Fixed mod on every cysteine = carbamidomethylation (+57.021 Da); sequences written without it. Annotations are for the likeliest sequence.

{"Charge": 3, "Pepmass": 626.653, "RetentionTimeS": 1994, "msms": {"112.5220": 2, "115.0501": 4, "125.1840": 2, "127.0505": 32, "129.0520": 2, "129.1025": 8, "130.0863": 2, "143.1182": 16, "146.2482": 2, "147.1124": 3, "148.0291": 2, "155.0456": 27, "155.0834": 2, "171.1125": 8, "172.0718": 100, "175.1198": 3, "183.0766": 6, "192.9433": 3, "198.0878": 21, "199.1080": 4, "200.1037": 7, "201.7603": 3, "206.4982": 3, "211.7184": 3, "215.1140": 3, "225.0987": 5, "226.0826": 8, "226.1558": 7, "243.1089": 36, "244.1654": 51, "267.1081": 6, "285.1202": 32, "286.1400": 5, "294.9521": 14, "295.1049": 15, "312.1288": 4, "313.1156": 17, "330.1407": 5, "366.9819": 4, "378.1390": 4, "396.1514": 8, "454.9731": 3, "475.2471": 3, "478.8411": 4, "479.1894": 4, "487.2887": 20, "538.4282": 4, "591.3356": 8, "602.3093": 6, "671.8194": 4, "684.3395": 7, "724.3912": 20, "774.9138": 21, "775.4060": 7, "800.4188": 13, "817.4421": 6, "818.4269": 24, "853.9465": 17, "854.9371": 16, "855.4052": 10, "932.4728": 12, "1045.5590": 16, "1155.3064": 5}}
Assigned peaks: 129.1025 y1-18, 130.0863 y1-17, 147.1124 y1, 155.0456 b2-17, 172.0718 b2, 215.1140 a3, 225.0987 b3-18, 226.0826 b3-17, 226.1558 y2-18, 243.1089 b3, 244.1654 y2, 312.1288 b4-18, 313.1156 b4-17, 330.1407 b4, 487.2887 y5, 602.3093 y6, 724.3912 y14(2+), 774.9138 y15(2+), 800.4188 y8-17, 817.4421 y8, 818.4269 y16(2+), 853.9465 y17(2+), 932.4728 y9, 1045.5590 y10
Shortlist: {"GNASTTTTVIDSKN[+0.9840]GSVPK": "99%"}
Modified residues: deamidation on N14
Chemical formula: C77H132N22O32
Monoisotopic mass: 1876.9378 Da
Explained intensity: 60%
Cleavages seen: 11 of 18
From protein: Triadin (TRDN, Q13061)
Residues: 8-26
Organism: Homo sapiens
Precursor neutral mass: 1876.937 Da

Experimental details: Source species: Homo sapiens. Frag. method: HCD.